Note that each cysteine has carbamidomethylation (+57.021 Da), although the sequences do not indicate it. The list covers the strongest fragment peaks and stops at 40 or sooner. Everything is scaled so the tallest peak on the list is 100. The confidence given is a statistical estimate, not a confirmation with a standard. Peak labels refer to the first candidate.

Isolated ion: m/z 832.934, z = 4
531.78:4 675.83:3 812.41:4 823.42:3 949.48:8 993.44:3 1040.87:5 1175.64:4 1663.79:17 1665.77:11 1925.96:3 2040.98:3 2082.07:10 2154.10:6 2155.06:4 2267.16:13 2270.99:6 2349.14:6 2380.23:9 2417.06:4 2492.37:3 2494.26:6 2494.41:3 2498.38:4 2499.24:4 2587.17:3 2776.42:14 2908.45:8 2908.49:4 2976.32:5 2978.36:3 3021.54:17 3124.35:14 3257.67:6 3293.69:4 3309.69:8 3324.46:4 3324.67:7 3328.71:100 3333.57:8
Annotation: 1925.96 -> y17, 2040.98 -> y18, 2154.10 -> y19, 2267.16 -> y20, 2380.23 -> y21, 2908.45 -> y25, 3021.54 -> y26, 1040.87 -> y27³⁺, 3257.67 -> y28, 812.41 -> b7, 949.48 -> b8, 531.78 -> b9²⁺, 1175.64 -> b10, 2082.07 -> b17, 3328.71 -> precursor
Matches:
- AHVIMPYHILLDTYREEEQGGTQIGTTKK (0.90)
Modified residues: none
Intensity explained: 57%
Source protein: Adenylosuccinate synthetase (purA, A0A3M7L9B8)
Location: 102-130

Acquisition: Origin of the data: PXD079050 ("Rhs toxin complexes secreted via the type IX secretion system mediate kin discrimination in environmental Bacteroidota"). The sample derives from Chryseobacterium nematophagum. The sample: material: culture supernatant (secreted proteins); time: overnight culture; extract: TCA precipitation. Protein cleavage by trypsin. Analysis was carried out on timsTOF HT.